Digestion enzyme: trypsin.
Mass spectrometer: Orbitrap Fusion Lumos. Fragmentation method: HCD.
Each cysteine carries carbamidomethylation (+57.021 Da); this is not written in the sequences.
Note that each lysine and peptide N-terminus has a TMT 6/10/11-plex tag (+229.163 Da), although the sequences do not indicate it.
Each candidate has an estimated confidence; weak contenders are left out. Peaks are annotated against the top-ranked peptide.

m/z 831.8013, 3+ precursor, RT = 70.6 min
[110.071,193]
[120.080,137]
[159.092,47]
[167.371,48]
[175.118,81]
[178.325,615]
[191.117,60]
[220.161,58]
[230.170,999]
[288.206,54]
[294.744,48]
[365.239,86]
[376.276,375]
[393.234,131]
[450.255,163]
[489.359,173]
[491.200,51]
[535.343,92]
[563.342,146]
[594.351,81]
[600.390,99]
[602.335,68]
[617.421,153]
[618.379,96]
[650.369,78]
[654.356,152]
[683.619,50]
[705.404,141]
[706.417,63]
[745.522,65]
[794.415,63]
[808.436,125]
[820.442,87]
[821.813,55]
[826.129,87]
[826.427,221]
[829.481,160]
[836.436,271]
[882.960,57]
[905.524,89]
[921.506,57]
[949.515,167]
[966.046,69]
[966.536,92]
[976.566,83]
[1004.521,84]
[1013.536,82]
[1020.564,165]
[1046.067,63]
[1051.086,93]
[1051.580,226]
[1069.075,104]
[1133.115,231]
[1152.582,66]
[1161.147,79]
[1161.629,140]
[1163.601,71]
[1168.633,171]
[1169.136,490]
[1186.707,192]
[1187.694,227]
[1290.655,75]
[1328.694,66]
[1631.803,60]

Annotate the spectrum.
{"y1 +K": 376.276, "y4 +GGQ": 618.379, "y5 +S": 705.404, "y7 +SL": 905.524, "y8 +A": 976.566, "y10 +PL": 1186.707, "y14++": 829.481, "y17++ +SGE": 966.046, "y19++ +GI": 1051.086, "b1 +Y": 393.234, "b2 +G": 450.255, "b3 +I": 563.342, "b4 +S": 650.369, "b6 +GE": 836.436, "b7 +L": 949.515, "b8 +A": 1020.564, "b10++ +MR": 654.356, "b10-NH3": 1290.655, "a1": 365.239, "a3": 535.343, "a6": 808.436, "precursor-NH3+++": 826.129, "whole tag": 230.170, "y19++ M+1": 1051.580}

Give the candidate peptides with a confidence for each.
YGISGELAMRPLASLSGGQK [firm]

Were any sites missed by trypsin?
It has none.